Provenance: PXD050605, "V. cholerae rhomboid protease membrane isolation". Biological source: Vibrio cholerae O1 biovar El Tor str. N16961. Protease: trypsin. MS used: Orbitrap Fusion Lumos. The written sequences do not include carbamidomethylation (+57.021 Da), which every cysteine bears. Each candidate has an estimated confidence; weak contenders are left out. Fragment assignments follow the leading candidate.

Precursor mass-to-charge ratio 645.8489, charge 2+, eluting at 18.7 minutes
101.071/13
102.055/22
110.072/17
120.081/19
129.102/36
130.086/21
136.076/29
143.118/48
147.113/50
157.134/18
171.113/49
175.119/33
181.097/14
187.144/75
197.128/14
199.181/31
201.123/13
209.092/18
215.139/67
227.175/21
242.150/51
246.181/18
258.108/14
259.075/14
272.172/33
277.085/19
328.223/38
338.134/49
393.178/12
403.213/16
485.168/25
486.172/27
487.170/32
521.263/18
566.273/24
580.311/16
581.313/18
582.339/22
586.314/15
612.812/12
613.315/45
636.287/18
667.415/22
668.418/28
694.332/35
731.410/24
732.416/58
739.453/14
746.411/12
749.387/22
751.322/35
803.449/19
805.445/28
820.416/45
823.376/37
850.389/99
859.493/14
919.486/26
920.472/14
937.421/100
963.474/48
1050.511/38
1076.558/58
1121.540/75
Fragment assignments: 175.119 = y1, 521.263 = y5, 751.322 = y7, 850.389 = y8, 963.474 = y9, 1076.558 = y10, 215.139 = b2, 328.223 = b3, 586.314 = y11-H2O 2+, 197.128 = b2-H2O, 187.144 = a2
First choice: TILIVDDSSTAR 0.99
Mods: none
Elemental formula: C54H95N15O21
Calculated monoisotopic mass: 1289.6827 Da
Precursor mass error: +0.4 ppm
Intensity explained: 25%
Bonds covered: 6 of 11
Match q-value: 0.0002
Source protein: Chemotaxis protein CheV (VC_2006, Q9KQJ2)
Position in protein: 185-196
Observed mass: 1289.683 Da
Order not shown by the fragments: T1-I2, S8-A11